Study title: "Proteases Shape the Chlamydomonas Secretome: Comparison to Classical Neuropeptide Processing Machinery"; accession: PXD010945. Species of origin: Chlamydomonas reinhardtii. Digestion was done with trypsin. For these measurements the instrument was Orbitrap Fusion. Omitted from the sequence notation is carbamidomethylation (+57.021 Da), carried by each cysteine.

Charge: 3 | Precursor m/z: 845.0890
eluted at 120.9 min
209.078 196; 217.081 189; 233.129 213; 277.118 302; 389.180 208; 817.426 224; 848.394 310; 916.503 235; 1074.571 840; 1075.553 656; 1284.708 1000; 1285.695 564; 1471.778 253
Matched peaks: 817.426 -> y6+, 916.503 -> y7+, 1074.571 -> y9+, 1284.708 -> y11+, 217.081 -> b2+, 277.118 -> internal FE
Possible sequences:
1. TDETQLFEVADPIGTVTYQHLR (confidence 60%)